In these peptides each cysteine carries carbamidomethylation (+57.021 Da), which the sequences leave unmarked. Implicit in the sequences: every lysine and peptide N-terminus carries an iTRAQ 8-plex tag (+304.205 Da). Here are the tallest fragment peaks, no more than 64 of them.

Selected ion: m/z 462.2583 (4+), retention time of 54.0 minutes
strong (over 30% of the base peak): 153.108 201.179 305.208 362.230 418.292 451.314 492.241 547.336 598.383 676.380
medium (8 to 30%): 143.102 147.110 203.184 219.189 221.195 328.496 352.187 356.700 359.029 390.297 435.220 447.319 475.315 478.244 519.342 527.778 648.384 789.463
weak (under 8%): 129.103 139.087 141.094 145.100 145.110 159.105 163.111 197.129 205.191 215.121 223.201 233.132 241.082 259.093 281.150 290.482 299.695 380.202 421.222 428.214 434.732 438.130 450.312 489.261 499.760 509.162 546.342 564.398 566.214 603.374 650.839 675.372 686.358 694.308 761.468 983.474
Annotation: 451.314 [y(1) +K] | 564.398 [y(2) +L] | 650.839 [y(9)^2] | 686.358 [y(10)^2 +A] | 362.230 [b(1) +G] | 475.315 [b(2) +L] | 546.342 [b(3) +A] | 603.374 [b(4) +G] | 983.474 [b(7) +VE(ca)N] | 447.319 [a(2)] | 438.130 [internal GVE(ca)N]
Sequence: GLAGVENVAELK plus a calcium ion in place of two protons (+37.947 Da), site not determined, 90%

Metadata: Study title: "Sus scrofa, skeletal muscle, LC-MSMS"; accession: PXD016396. The analysed material came from Sus scrofa domesticus. The sample: run type: fraction series; strain: Duroc x Landrace x Large White crossbred; material: longissimus dorsi skeletal muscle; multiplexed diets: control (1.31% lysine), lysine deficiency (0.83% lysine), lysine rescue, pooled reference; fraction: 12. Digestion of the proteins employed trypsin. Instrument and fragmentation method: Orbitrap Fusion, HCD.